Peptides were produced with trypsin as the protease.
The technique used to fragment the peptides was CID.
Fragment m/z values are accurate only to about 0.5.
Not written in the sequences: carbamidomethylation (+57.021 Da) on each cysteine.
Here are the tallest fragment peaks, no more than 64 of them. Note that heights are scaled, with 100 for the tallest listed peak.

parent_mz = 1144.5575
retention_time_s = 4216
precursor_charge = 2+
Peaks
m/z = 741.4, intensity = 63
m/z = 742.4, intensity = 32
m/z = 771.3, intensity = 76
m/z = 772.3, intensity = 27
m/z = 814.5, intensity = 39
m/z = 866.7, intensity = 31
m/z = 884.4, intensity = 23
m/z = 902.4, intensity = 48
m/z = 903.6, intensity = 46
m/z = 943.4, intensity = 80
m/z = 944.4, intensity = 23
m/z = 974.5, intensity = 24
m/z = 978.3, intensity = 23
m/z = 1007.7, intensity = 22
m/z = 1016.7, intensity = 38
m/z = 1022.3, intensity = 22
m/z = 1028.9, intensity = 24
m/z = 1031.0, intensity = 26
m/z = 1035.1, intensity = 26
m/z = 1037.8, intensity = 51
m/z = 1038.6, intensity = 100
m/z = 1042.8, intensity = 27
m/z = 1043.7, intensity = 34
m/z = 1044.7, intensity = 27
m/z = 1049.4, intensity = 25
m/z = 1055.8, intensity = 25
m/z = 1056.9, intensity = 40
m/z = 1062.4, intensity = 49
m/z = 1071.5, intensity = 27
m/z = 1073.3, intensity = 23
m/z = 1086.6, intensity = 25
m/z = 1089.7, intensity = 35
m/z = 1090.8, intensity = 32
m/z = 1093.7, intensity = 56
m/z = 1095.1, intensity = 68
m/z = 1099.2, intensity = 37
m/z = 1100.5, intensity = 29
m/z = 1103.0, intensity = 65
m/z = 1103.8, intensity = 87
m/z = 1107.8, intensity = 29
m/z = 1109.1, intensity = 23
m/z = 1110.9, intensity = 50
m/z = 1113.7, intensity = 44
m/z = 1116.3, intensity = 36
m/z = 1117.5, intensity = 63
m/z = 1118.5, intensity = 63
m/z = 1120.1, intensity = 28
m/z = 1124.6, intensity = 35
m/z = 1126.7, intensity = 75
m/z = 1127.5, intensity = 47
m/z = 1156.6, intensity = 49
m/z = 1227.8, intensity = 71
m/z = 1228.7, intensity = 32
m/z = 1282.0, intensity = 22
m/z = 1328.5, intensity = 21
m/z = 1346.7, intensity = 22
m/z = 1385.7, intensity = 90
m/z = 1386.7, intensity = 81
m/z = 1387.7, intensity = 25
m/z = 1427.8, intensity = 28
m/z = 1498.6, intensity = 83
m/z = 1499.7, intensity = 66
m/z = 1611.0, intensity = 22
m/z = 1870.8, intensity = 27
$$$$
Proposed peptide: IDENMEETVANVEGAQGQLLK
ID confidence: 0.90
PTMs: none; Mass error: +0.1 ppm; Intensity explained: 12%; Cleavages seen: 5 of 20; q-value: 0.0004; Neutral mass: 2287.100 Da; Residues the ladder does not order: I1-E7, T8-V9, N11-V12, G14-K21
Peak identities:
814.5 → y8
943.4 → y9
1156.6 → y11
1227.8 → y12
1228.7 → y12 M+1
1328.5 → b12-NH3
1427.8 → y14